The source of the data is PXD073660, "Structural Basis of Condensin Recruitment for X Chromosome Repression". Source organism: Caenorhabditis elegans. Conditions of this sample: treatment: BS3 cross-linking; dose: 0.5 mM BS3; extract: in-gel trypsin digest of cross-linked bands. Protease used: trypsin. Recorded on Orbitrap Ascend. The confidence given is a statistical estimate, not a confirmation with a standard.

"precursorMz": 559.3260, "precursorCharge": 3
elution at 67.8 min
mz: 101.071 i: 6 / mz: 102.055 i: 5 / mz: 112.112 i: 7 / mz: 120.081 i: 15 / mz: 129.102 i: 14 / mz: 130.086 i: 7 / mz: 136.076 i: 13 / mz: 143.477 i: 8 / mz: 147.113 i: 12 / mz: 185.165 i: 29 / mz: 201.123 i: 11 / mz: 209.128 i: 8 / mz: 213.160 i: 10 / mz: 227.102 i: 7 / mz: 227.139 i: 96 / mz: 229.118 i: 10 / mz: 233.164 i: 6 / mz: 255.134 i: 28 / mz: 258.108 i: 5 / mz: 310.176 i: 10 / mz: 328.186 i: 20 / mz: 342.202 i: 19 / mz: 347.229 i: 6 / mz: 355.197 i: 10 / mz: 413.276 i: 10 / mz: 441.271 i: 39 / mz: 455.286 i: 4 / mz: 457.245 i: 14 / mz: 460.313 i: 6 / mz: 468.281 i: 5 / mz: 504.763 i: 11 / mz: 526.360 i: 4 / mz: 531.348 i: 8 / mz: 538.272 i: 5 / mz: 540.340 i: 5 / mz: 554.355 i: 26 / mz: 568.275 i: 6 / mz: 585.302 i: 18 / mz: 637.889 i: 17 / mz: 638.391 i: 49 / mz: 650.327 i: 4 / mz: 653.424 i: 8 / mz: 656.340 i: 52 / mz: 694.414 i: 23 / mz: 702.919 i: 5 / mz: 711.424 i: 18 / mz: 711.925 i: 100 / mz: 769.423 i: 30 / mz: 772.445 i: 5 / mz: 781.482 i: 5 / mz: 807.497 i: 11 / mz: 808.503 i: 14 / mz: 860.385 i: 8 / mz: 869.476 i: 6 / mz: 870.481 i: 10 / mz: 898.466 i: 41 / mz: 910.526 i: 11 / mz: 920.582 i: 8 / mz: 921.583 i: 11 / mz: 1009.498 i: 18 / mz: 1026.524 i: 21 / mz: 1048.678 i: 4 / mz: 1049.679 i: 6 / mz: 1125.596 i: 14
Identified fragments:
  147.11 y1 +K
  347.23 y3 +SI
  460.31 y4 +L
  531.35 y5 +A
  694.41 y6 +Y
  807.50 y7 +I
  920.58 y8 +L
  1048.68 y9 +K
  637.89 y11^2+ +PE
  711.42 y12^2+ +F
  255.13 b2 +[Delta:H(2)C(2)]-DI
  869.48 b7
  129.10 y1-H2O
  130.09 y1-NH3
  227.14 a2
  355.20 int. PEK
  468.28 int. PEKL
  102.06 imm(E)
  120.08 imm(F)
  136.08 imm(Y)
  1049.68 y9 isotope
What it could be:
#1 [Delta:H(2)C(2)]-DIFPEKLIYALSIK | 85%
Modified residues: an acetaldehyde adduct on the N-terminus; Monoisotopic mass: 1674.9596 Da; Error: -2.1 ppm; Cleavages seen: 10 of 13; From protein: Condensin complex subunit dpy-26 (dpy-26, G5EGE9); Protein's organism: Caenorhabditis elegans; Observed mass: 1674.956 Da; Order not fixed by the main ion series: D1-I2, P4-E5, S12-I13